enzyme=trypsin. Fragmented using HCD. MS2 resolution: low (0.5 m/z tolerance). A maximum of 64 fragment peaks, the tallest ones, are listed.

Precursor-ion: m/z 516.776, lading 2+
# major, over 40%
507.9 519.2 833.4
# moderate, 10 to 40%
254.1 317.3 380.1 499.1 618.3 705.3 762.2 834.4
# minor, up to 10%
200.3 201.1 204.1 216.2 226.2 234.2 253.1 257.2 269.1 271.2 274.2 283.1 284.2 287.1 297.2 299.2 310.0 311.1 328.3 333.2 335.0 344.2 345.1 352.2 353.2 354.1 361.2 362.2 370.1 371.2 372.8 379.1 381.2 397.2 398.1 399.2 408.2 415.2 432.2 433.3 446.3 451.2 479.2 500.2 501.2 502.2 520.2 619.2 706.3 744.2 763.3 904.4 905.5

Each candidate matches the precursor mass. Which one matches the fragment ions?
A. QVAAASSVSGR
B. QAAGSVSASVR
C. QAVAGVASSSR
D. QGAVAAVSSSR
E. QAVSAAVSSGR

(B)
A count of matched b and y ions gives 4 for A, 16 for B, 6 for C, 2 for D and 5 for E.

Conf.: 0.99
Peak labels: 274.2 [y2]; 361.2 [y3]; 432.2 [y4]; 519.2 [y5]; 618.3 [y6]; 705.3 [y7]; 762.2 [y8]; 833.4 [y9]; 904.4 [y10]; 271.2 [b3]; 253.1 [b3-H2O]; 254.1 [b3-NH3]; 310.0 [b4-H2O]; 311.1 [b4-NH3]; 398.1 [b5-NH3]; 507.9 [precursor-H2O^2]; 362.2 [y3 iso1]; 399.2 [b5-NH3 iso1]; 433.3 [y4 iso1]; 520.2 [y5 iso1]; 619.2 [y6 iso1]; 706.3 [y7 iso1]; 763.3 [y8 iso1]; 834.4 [y9 iso1]; 905.5 [y10 iso1]